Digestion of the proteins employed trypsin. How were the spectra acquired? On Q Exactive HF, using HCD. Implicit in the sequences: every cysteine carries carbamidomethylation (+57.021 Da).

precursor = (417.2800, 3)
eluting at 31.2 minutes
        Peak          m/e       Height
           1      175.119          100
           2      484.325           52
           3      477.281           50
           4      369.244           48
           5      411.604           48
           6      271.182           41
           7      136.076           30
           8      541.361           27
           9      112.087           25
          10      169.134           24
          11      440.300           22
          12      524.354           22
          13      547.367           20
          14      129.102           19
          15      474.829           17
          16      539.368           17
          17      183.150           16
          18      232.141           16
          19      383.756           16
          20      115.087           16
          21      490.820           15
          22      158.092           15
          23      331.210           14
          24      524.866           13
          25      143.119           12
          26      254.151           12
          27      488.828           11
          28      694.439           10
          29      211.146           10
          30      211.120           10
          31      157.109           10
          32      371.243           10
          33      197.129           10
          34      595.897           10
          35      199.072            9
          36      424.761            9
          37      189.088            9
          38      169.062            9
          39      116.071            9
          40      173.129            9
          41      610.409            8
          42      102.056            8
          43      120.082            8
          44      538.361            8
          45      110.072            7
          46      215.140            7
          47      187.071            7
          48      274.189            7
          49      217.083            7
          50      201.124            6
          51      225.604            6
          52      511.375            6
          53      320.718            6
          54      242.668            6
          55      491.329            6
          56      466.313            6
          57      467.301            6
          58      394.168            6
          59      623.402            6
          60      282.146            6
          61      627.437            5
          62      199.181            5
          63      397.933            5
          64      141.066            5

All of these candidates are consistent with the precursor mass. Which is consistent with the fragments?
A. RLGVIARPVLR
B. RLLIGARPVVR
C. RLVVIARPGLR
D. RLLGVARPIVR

RLLGVARPIVR, candidate D.

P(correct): 99%
Ions assigned:
175.119 → y_1
484.325 → y_4
411.604 → precursor-NH3+++
112.087 → imm R-NH3
440.300 → b_4
547.367 → y_10++
539.368 → b_5
383.756 → b_7++
490.820 → y_9++
158.092 → y_1-NH3
488.828 → b_9++
694.439 → y_6-NH3
157.109 → y_1-H2O
610.409 → b_6
538.361 → b_10++
274.189 → y_2
511.375 → a_5
320.718 → y_5++
242.668 → y_4++
466.313 → y_4-H2O
467.301 → y_4-NH3
623.402 → y_5-NH3